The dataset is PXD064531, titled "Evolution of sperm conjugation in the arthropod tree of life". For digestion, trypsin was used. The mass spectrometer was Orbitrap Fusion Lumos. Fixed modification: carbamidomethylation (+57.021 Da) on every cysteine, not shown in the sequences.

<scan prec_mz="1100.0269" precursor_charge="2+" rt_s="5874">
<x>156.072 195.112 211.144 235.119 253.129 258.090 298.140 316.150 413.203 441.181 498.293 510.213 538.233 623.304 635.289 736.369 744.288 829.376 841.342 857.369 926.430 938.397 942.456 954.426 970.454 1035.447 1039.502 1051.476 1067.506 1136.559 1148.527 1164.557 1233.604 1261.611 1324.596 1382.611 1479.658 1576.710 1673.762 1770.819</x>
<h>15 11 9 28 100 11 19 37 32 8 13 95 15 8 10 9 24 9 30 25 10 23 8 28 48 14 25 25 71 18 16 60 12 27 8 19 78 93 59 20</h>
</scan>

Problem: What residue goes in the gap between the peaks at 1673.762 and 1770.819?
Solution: The spacing comes out at 97.057. That corresponds to proline (P), residue mass 97.053.

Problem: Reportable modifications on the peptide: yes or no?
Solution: The answer is no.

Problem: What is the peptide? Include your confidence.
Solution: LSDLPPPPPMDTSDLIPCPH - 99%

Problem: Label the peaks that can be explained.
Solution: 253.13 [y2] | 510.21 [y4] | 1576.71 [y14] | 1479.66 [y13] | 1673.76 [y15] | 316.15 [b3] | 413.20 [internal-SDLP] | 235.12 [y2-H2O] | 1261.61 [b12] | 1770.82 [y16] | 1382.61 [y12] | 298.14 [b3-H2O] | 538.23 [internal-PPPMD] | 258.09 [internal-PC] | 195.11 [internal-PP] | 635.29 [internal-PPPPMD] | 211.14 [internal-LP] | 441.18 [internal-PPMD] | 942.46 [y17++]

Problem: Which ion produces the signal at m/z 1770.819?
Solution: m/z 1770.819 is y16: the last 16 residues (PPPPPMDTSDLIPCPH), charge 1+.

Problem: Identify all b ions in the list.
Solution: b3 and b12.

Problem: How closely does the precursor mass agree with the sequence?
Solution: Computed m/z 1100.0267, giving +0.2 ppm error.